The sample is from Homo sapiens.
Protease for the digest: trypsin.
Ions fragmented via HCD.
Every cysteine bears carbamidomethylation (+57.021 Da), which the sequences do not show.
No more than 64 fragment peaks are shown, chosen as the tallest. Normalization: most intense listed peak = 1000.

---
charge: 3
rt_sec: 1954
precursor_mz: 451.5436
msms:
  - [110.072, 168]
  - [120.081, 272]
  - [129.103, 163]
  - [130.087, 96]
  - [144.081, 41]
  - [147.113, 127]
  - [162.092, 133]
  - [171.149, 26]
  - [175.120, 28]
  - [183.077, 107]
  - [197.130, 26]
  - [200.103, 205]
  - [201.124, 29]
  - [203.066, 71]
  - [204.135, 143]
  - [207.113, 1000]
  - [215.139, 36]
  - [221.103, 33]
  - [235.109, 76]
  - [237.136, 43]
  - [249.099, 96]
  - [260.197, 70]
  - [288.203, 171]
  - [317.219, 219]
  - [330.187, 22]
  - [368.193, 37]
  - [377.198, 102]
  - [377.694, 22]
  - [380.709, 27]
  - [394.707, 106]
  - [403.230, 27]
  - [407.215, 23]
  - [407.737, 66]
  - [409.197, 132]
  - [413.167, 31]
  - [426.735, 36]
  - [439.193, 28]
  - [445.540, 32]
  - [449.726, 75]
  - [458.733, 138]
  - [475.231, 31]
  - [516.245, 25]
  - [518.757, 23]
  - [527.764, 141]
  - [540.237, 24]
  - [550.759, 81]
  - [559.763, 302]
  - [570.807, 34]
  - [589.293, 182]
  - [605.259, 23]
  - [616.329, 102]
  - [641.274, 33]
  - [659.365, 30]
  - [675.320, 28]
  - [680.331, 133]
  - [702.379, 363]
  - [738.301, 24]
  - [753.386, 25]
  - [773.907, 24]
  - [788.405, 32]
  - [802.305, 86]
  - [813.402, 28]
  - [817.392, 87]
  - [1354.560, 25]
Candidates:
1. SFSDVHTM[Oxidation]DLGK - 99%
PTMs: oxidation on M8 | Chemical formula: C57H89N15O21S | Monoisotopic mass: 1351.6078 Da | Explained intensity: 62%
Peak labels: imm(H) = 110.07, imm(F) = 120.08, y1-18 = 129.10, y1-17 = 130.09, y1 = 147.11, internal SD = 203.07, y2 = 204.14, a2 = 207.11, b2 = 235.11, internal VH = 237.14, y3 = 317.22, y7-64^2 = 377.20, y7^2 = 409.20, y8-64^2 = 426.74, internal SDVH = 439.19, parent-18^3 = 445.54, y8-18^2 = 449.73, y8^2 = 458.73, y9^2 = 516.25, y10-64^2 = 527.76, y10-18^2 = 550.76, y10^2 = 559.76, y6-64 = 616.33, y6 = 680.33, y7-64 = 753.39, y7 = 817.39